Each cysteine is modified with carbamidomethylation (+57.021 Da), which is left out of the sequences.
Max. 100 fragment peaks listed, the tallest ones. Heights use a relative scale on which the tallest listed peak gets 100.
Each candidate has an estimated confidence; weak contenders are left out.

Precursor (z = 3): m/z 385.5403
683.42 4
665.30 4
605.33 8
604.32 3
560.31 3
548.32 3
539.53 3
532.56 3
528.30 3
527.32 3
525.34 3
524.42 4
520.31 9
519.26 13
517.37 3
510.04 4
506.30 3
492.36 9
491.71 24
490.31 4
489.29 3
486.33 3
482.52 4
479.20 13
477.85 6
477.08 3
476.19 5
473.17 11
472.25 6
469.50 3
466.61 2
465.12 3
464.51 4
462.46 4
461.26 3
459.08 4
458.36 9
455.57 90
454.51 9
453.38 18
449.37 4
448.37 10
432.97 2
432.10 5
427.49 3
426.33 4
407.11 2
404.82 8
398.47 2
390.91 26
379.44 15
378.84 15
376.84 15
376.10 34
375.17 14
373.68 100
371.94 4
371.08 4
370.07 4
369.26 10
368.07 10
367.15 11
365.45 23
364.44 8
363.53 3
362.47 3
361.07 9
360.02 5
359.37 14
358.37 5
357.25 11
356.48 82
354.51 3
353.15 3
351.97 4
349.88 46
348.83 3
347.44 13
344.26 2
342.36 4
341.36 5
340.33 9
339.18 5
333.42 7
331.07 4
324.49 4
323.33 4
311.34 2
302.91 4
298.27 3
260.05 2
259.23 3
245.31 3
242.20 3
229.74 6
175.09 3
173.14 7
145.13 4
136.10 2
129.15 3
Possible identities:
#1 DGSDPPKPLTK, probability 0.99
Mods: none
Molecular formula: C50H83N13O18
Calculated mass: 1153.5979 Da
Matched intensity: 14%
Protein's organism: Magallana gigas
Peak assignments: y3 361.07, y4 458.36, y6 683.42, y7++ 390.91, y8++ 448.37, y9++ 491.71, y10+++ 347.44, b2 173.14, b4 375.17, b5 472.25, b7-H2O++ 340.33

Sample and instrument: Source species: Magallana gigas. The sample: material: gill mitochondria; extract: phosphoprotein-enriched mitochondrial proteins. enzyme=trypsin. Fragment masses are of low resolution, good to about 0.5 m/z.